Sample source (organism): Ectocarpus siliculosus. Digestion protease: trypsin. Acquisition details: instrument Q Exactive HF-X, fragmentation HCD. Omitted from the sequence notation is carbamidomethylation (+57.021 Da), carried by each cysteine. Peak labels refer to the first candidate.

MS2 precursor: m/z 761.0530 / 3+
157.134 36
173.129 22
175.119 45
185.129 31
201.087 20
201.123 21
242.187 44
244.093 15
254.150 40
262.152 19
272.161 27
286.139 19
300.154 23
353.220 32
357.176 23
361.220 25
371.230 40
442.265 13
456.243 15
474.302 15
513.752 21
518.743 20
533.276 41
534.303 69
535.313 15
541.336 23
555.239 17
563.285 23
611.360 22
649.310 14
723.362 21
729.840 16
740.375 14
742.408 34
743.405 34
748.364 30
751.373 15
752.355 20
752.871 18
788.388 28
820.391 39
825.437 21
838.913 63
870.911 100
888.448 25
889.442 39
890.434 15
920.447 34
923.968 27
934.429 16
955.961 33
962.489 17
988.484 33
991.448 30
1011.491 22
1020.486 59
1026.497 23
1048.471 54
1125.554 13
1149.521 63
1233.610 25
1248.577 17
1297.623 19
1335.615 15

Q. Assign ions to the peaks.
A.
175.119	y1 +R
262.152	y2 +S
361.220	y3 +V
474.302	y4 +I
611.360	y5 +H
742.408	y6 +M
889.442	y7 +M[+15.9949]
1026.497	y8 +H
513.752	y8++
1125.554	y9 +V
563.285	y9++
1297.623	y11 +GD
649.310	y11++
820.391	y15++
870.911	y16++ +T
920.447	y17++ +V
955.961	y18++ +A
1020.486	y19++ +E
723.362	y20+++ +K
242.187	b2 +LK
371.230	b3 +E
442.265	b4 +A
541.336	b5 +V
825.437	y7-CH4SO
1233.610	y11-CH4SO
788.388	y15-CH4SO++
838.913	y16-CH4SO++
888.448	y17-CH4SO++
923.968	y18-CH4SO++
988.484	y19-CH4SO++
1011.491	y19-H2O++
353.220	b3-H2O
173.129	int. VT-CO
201.087	int. EA
201.123	int. VT
244.093	int. GGE
254.150	int. AVT-H2O
272.161	int. AVT
286.139	int. GEV
300.154	int. EAV

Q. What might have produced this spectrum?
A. LKEAVTGGEVGDVHM[+15.9949]MHIVSR
Est. probability: 0.90
Next best: LKEAVTGGEVGDVHMM[+15.9949]HIVSR (0.10)
The site of the modification is ambiguous.